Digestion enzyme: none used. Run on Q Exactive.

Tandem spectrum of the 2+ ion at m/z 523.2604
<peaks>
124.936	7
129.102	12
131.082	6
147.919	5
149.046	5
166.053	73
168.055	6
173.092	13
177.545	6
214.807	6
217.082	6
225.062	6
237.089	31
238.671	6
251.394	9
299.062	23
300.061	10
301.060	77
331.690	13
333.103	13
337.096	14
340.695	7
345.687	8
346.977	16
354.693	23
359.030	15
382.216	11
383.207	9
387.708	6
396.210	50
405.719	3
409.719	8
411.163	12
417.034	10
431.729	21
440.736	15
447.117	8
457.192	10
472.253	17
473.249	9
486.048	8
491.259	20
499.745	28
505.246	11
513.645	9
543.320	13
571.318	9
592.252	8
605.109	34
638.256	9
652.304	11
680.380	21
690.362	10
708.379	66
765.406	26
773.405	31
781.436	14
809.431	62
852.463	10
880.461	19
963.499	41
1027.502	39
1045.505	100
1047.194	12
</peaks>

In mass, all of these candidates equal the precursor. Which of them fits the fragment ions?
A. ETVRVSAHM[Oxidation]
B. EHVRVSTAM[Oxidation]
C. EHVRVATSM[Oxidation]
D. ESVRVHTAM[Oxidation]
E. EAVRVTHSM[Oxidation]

Option D. A count of matched b and y ions gives 3 for A, 7 for B, 3 for C, 10 for D and 3 for E.

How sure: high
Peak identities:
  1045.505 parent
  166.053 y(1)
  708.379 b(6)
  809.431 b(7)
  396.210 b(7)-H2O 2+
  237.089 y(2)
  354.693 b(6) 2+
  431.729 b(8)-H2O 2+
  680.380 a(6)
  491.259 parent-CH4SO 2+
  880.461 b(8)
  472.253 b(4)
  440.736 b(8) 2+
  781.436 a(7)
  173.092 y(2)-CH4SO
  690.362 b(6)-H2O
  852.463 a(8)
  457.192 y(4)-H2O
  571.318 b(5)
  345.687 b(6)-H2O 2+
  217.082 b(2)